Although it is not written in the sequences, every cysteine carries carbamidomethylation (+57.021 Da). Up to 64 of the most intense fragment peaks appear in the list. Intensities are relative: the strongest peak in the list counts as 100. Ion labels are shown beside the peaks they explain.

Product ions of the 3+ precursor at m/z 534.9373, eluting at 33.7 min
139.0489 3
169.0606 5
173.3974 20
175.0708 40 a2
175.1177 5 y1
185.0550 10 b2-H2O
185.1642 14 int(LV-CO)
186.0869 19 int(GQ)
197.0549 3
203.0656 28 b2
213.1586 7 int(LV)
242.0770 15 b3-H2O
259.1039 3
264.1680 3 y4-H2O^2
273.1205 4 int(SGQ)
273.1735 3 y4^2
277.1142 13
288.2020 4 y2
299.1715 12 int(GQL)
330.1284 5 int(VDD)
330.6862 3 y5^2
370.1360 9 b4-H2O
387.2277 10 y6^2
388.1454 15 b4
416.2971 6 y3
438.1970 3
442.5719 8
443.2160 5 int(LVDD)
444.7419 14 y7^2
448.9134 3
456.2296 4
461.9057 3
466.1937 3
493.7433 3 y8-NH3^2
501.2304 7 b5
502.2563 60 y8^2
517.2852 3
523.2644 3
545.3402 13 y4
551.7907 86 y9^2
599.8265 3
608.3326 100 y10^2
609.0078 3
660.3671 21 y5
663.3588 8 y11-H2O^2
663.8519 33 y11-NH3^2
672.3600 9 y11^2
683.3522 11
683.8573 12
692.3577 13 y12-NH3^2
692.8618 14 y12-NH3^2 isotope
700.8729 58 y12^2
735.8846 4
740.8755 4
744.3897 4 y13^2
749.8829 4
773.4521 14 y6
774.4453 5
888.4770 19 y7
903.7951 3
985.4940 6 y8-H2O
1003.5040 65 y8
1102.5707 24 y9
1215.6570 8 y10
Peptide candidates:
* DSGQLVDDLDEKLR - 99%
Modified residues: none | Backbone bonds with an ion: 13 of 13 | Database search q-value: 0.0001 | Protein match: NUDIX domain protein (FEAC_12720, A0A0D8FXE7) | Protein's organism: Ferrimicrobium acidiphilum | Stretches of unproven order: none

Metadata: The sample material stems from Ferrimicrobium acidiphilum DSM 19497. The sample: run type: fraction series; strain: DSM 19497; material: cells; fraction: basic reverse phase fraction 04. Proteins were digested with trypsin. MS/MS on Orbitrap Fusion, fragmentation by HCD.